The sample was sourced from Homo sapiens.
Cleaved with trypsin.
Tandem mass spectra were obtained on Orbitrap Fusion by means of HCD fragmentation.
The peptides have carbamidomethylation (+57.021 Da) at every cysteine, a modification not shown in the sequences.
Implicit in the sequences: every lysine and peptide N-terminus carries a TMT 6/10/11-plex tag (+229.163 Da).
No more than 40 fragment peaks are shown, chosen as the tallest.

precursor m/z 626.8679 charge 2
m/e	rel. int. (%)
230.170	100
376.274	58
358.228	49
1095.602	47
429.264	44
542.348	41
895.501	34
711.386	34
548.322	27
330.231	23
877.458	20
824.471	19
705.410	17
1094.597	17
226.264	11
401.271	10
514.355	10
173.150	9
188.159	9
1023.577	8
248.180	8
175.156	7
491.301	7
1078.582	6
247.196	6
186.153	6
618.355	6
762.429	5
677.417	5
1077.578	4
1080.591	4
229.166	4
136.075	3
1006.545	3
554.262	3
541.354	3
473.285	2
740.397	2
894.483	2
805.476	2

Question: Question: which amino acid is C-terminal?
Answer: Lysine (K)

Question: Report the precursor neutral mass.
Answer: 1251.721 Da, from (m/z − 1.00728) × 2.

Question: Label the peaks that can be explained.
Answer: 376.27 (y1+ +K); 491.30 (y2+ +D); 548.32 (y3+ +G); 711.39 (y4+ +Y); 824.47 (y5+ +L); 895.50 (y6+ +A); 358.23 (b1+ +Q); 429.26 (b2+ +A); 542.35 (b3+ +L); 705.41 (b4+ +Y); 762.43 (b5+ +G); 877.46 (b6+ +D); 473.29 (y2-H2O+); 330.23 (a1+); 401.27 (a2+); 514.36 (a3+); 677.42 (a4+); 618.36 (p-NH3++); 136.08 (immonium Y); 230.17 (whole tag)

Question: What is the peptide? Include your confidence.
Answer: QALYGDK (99%)

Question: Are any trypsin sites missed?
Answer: None were missed.

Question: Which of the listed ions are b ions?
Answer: b1, b2, b3, b4, b5 and b6.